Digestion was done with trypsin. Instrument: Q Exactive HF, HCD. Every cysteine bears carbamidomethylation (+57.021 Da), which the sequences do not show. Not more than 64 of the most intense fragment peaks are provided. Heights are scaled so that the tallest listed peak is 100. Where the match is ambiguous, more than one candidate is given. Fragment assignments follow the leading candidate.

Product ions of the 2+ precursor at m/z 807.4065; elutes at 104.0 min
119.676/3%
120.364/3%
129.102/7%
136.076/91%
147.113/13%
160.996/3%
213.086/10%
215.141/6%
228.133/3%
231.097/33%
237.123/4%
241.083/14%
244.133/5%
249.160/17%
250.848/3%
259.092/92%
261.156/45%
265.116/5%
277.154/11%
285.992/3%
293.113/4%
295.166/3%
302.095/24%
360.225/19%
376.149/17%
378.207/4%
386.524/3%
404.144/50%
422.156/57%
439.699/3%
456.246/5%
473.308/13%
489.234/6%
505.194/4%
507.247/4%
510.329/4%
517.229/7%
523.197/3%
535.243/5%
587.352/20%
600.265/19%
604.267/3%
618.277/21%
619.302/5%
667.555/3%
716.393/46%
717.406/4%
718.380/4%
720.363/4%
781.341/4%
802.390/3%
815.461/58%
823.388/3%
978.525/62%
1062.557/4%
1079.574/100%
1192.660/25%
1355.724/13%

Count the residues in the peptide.
Residues: 13.

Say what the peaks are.
y(9) = 1079.574, b(2) = 259.092, immonium Y = 136.076, y(8) = 978.525, y(7) = 815.461, b(3) = 422.156, b(3)-H2O = 404.144, y(6) = 716.393, y(2) = 261.156, a(2) = 231.097, y(10) = 1192.660, b(5)-H2O = 618.277, y(5) = 587.352, y(3) = 360.225, internal-YL-CO = 249.160, b(2)-H2O = 241.083, y(1) = 147.113, y(11) = 1355.724, y(4) = 473.308, internal-YL = 277.154, y(1)-H2O = 129.102, b(4)-H2O = 517.229, internal-LT = 215.141, internal-VENL = 456.246, b(4) = 535.243, internal-EY = 293.113, y(9)-NH3 = 1062.557, b(6)-H2O = 781.341, a(4) = 507.247, internal-NL = 228.133

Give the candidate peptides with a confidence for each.
  EEYLTYVENLVNK (high, 99%)

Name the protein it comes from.
ABM domain-containing protein (BSQ49_11405, A0A3S6QX41, Liquorilactobacillus hordei), residues 16 to 28.

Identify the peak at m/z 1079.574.
The signal at m/z 1079.574 is annotated y(9): the last 9 residues (TYVENLVNK), charge 1+.

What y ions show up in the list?
y1, y2, y3, y4, y5, y6, y7, y8, y9, y10 and y11.

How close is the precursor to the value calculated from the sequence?
m/z calculated: 807.4065. Resulting error: 0.0 ppm.